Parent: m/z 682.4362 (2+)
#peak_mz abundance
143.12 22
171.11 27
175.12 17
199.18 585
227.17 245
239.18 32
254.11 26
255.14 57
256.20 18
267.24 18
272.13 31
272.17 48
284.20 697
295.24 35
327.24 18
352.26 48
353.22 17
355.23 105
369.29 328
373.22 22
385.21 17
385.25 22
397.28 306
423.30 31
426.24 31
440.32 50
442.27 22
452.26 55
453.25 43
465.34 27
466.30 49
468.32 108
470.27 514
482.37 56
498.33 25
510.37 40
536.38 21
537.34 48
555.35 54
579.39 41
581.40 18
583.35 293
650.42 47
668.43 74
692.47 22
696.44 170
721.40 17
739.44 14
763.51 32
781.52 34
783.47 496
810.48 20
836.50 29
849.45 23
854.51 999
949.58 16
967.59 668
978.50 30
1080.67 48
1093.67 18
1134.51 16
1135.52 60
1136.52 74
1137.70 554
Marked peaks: 175.12 = y1 +R, 272.17 = y2 +P, 373.22 = y3 +T, 470.27 = y4 +P, 583.35 = y5 +I, 696.44 = y6 +L, 783.47 = y7 +S, 854.51 = y8 +A, 967.59 = y9 +I, 1080.67 = y10 +L, 1137.70 = y11 +G, 227.17 = b2 +LI, 284.20 = b3 +G, 397.28 = b4 +L, 510.37 = b5 +I, 581.40 = b6 +A, 668.43 = b7 +S, 781.52 = b8 +L, 255.14 = y2-NH3, 452.26 = y4-H2O, 453.25 = y4-NH3, 836.50 = y8-H2O, 949.58 = y9-H2O, 650.42 = b7-H2O, 763.51 = b8-H2O, 199.18 = a2, 256.20 = a3, 369.29 = a4, 482.37 = a5, 143.12 = int(IG-CO), 171.11 = int(IG), 355.23 = int(GLIA), 385.25 = int(LIAS)
Best candidate: LIGLIASLIPTPR - 0.99
PTMs: none
Molecular formula: C64H114N16O16
Precursor error: -1.5 ppm
Share of listed intensity explained: 87%

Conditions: Sample from Homo sapiens. Dissociation method: HCD.